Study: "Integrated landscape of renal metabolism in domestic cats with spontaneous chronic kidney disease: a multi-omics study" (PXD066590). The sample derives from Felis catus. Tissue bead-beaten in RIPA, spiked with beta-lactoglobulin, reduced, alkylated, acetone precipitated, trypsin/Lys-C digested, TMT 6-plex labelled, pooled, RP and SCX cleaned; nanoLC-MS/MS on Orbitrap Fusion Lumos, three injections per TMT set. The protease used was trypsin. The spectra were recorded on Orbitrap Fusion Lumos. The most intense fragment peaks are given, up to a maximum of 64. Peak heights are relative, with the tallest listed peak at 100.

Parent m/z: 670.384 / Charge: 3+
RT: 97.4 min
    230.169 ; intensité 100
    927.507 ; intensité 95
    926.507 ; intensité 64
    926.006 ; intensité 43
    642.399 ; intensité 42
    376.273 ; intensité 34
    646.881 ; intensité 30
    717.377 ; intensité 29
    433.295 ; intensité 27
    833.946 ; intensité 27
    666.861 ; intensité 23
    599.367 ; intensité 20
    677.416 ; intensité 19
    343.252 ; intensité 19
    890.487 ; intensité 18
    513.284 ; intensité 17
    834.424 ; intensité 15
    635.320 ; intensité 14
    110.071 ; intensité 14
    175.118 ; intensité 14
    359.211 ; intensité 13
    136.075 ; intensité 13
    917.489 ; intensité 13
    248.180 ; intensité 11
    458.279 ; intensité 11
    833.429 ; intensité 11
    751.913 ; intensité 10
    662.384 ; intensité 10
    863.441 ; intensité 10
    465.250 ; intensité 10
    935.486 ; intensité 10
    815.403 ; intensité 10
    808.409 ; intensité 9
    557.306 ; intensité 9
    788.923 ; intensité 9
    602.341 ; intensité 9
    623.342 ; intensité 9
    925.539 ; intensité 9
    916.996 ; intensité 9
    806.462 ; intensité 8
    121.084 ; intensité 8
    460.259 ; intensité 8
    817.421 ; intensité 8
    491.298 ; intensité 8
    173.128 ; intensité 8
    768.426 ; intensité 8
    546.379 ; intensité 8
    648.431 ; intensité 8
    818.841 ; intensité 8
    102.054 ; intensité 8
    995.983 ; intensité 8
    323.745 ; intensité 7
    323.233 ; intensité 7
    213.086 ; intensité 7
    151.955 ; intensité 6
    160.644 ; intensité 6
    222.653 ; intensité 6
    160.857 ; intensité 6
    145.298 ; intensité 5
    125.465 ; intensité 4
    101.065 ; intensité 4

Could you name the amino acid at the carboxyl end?
K, lysine.

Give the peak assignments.
376.273 is y1+ +K(tmt), 433.295 is y2+ +G, 546.379 is y3+ +I, 677.416 is y4+ +M, 806.462 is y5+ +E, 646.881 is y7++ +K(tmt)E, 768.426 is y9++ +QD, 833.946 is y10++ +M, 343.252 is b1+ +(tmt)-L, 717.377 is b4+ +MQD, 602.341 is b6++ +K(tmt)E, 666.861 is b7++ +E, 788.923 is b9++ +MI, 917.489 is y6-H2O+, 102.054 is imm E, 230.169 is whole tag

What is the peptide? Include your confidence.
1) (tmt)-LMQDK(tmt)EEMIGK(tmt) | 0.99

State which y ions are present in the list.
y1, y2, y3, y4, y5, y7, y9 and y10.

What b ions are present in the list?
b1, b4, b6, b7 and b9.

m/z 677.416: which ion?
The peak at m/z 677.416 is assigned to y4+, which represents the last 4 residues (MIGK), charge 1+.